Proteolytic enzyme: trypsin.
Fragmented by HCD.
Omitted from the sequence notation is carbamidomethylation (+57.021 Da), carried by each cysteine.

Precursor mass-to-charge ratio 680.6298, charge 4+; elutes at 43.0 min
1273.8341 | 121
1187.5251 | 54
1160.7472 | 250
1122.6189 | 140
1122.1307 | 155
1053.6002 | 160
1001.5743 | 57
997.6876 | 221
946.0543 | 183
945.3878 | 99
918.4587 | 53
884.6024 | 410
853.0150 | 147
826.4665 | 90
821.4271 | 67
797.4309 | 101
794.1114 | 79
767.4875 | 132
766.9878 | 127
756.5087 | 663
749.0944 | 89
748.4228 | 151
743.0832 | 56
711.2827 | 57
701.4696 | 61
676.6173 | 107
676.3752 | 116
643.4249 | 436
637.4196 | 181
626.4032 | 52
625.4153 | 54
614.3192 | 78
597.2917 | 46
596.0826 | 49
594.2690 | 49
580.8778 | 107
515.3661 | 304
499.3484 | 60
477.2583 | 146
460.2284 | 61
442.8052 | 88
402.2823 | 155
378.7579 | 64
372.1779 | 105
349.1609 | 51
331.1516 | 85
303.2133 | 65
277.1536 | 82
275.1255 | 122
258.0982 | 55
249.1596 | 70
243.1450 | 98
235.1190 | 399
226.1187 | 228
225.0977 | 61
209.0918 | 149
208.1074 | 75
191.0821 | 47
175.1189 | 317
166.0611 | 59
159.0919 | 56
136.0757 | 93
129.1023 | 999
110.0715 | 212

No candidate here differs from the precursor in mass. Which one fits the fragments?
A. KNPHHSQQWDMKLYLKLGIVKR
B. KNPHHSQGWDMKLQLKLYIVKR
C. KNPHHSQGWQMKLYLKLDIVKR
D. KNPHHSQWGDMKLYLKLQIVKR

Answer: D
Matching the b and y ions to the spectrum gives 13 for A, 21 for B, 13 for C and 30 for D.

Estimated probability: 99%
Fragment annotation: immonium H 110.0715 | immonium Y 136.0757 | immonium W 159.0919 | y1 175.1189 | int(HS) 225.0977 | b2-17 226.1187 | int(PH) 235.1190 | b2 243.1450 | int(LY-28) 249.1596 | int(HH) 275.1255 | int(LY) 277.1536 | y2 303.2133 | int(NPH) 349.1609 | int(PHH) 372.1779 | y6^2 378.7579 | y3 402.2823 | y7^2 442.8052 | b4-17 460.2284 | b4 477.2583 | y8^2 499.3484 | y4 515.3661 | y9^2 580.8778 | b10^2 594.2690 | b5-17 597.2917 | b5 614.3192 | y5-17 626.4032 | y10^2 637.4196 | y5 643.4249 | parent-17^4 676.3752 | y11^2 701.4696 | y18^3 748.4228 | y6 756.5087 | y12^2 766.9878 | y12^2 13C 767.4875 | y19^3 794.1114 | y20^3 826.4665 | y14^2 853.0150 | y7 884.6024 | b15^2 918.4587 | y15^2 946.0543 | y8 997.6876 | y16-17^2 1001.5743 | y17^2 1053.6002 | y18^2 1122.1307 | y9 1160.7472 | b10 1187.5251 | y10 1273.8341